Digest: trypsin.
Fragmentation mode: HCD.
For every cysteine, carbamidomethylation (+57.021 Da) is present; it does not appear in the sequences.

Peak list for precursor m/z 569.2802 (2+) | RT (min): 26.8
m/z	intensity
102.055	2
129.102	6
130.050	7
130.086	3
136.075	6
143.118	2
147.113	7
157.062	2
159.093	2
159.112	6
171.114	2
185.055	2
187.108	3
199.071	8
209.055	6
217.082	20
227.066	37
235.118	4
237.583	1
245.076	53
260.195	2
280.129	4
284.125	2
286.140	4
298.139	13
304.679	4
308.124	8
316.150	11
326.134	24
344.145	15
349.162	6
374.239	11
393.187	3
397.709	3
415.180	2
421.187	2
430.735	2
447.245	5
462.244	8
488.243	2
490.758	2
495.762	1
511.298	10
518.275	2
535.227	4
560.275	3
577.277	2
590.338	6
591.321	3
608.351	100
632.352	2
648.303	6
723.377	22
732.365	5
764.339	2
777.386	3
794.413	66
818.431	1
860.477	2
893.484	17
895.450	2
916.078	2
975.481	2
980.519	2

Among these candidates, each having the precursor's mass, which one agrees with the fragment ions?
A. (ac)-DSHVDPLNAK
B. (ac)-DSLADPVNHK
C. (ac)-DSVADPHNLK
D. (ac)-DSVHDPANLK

Best fit: C
b and y ions with a match: 6 for A, 6 for B, 16 for C and 11 for D.

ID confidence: 0.99
Fragment ions:
y1-H2O 129.102
a1 130.050
y1-NH3 130.086
int VA-CO 143.118
y1 147.113
int SV-CO 159.112
int VA 171.114
int SV 187.108
a2 217.082
b2-H2O 227.066
int PH 235.118
b2 245.076
y2 260.195
int ADP 284.125
int VAD 286.140
y5++ 304.679
a3 316.150
b3-H2O 326.134
b3 344.145
int PHN 349.162
y3 374.239
y7++ 397.709
b4 415.180
y8++ 447.245
int PHNL 462.244
y9++ 490.758
y4 511.298
precursor-H2O++ 560.275
y5-NH3 591.321
y5 608.351
y6 723.377
y7-NH3 777.386
y7 794.413
y8 893.484
y9 980.519